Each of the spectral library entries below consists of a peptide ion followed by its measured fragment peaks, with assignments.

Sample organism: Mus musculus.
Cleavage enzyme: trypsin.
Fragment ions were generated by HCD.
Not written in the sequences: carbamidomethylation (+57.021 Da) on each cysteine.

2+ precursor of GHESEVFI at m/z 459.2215
110.071   1277 "immonium H"
120.081   10000 "immonium F"
128.107   351
129.102   1013
130.086   584
132.102   3315 "y1+"
132.114   179
136.076   660
141.066   280
147.113   853
157.134   454
159.077   275
167.092   414 "a2+"
171.113   303
178.061   336
185.129   245
195.088   1687 "b2+"
233.165   342
246.182   304
267.109   300 "internal HE"
279.170   1555 "y2+"
294.158   192
295.165   659
313.176   207
324.130   1501 "b3+"
346.130   193
393.152   264 "b4-H2O+"
411.161   551 "b4+"
512.210   356 "a5+"
522.193   1244 "b5-H2O+"
540.204   2661 "b5+"
593.267   225
604.235   233
611.280   768 "a6+"
621.266   692 "b6-H2O+"
639.273   2432 "b6+"
687.281   208
732.433   308
758.344   215 "a7+"
786.342   470 "b7+"
Assignment confidence: confident, 99%

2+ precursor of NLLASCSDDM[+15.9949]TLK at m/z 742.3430
110.072   1140
129.102   1272 "y1-H2O+"
130.086   981 "y1-NH3+"
147.112   2263 "y1+"
149.045   887
155.119   872
157.134   722
183.114   1345
200.139   10000 "a2+"
203.119   752
228.134   7744 "b2+"
247.144   1376
260.197   777 "y2+"
273.121   770
275.140   801
299.063   1074
324.192   1003 "b3-NH3+"
341.218   5005 "b3+"
360.029   660
533.256   715
720.865   976
761.369   897 "y7-CH4SO+"
766.383   729
825.365   1515 "y7+"
888.477   699
921.403   1292 "y8-CH4SO+"
941.415   737
968.435   897
985.395   1206 "y8+"
1008.421   3210
1009.445   1007
1065.500   1515
1072.428   4177 "y9+"
1079.463   3691 "y10-CH4SO+"
1143.464   4688 "y10+"
1192.535   1809
1193.563   922
1225.548   677
1256.553   1779 "y11+"
1257.539   825
Assignment confidence: confident, 99%

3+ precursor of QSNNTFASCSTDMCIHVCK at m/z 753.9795
110.071   10000 "immonium H"
120.081   7016 "immonium F"
129.103   4668 "y1-H2O+"
130.087   2609 "y1-NH3+"
133.043   4276 "immonium C(cam)"
136.076   2650
147.113   4841 "y1+"
171.077   2167
199.071   2843 "b2-NH3+"
216.098   3971 "b2+"
232.177   1706
239.115   2059
271.608   1853
299.139   3086
307.143   5786 "y2+"
343.126   1847
391.510   1853
406.212   4203 "y3+"
411.185   2014 "internal CIH"
445.239   7302
510.193   3710
528.208   3438 "b5-NH3+"
543.270   6317 "y4+"
544.284   1958
575.287   1914
656.359   2361 "y5+"
736.329   6040
737.295   2250
744.348   4382
744.860   7044
745.341   6253
785.322   2536
816.387   4877 "y6+"
857.362   2566
944.388   2539
947.432   3504 "y7+"
1062.455   4405 "y8+"
1163.496   3749 "y9+"
1250.544   4741 "y10+"
1497.579   2215 "y12+"
Assignment confidence: confident, 99%